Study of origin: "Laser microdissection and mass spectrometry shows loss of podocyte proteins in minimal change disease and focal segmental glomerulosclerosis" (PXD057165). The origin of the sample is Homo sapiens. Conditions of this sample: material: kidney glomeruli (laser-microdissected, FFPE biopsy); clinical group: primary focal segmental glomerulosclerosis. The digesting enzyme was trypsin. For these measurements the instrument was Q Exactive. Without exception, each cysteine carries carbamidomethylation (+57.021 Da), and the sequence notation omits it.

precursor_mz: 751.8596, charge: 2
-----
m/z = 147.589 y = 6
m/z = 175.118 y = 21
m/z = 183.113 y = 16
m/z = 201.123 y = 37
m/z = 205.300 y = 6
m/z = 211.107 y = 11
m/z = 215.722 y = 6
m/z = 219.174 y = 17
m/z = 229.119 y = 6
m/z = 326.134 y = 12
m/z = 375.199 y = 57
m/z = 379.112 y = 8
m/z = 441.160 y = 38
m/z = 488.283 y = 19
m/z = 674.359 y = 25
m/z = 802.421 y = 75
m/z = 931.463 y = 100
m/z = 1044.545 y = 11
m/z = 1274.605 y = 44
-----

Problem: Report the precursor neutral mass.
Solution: First m/z − 1.00728, then × 2: 1501.705 Da.

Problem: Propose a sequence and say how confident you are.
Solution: EVDDLEQWIAER (near certain)

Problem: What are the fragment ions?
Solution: y1 = 175.118, a2 = 201.123, b2-H2O = 211.107, b2 = 229.119, b3-H2O = 326.134, y3 = 375.199, b4-H2O = 441.160, y4 = 488.283, y5 = 674.359, y6 = 802.421, y7 = 931.463, y8 = 1044.545, y10 = 1274.605

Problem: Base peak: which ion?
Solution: Identity of m/z 931.463: y7 - the last 7 residues (EQWIAER), charge 1+.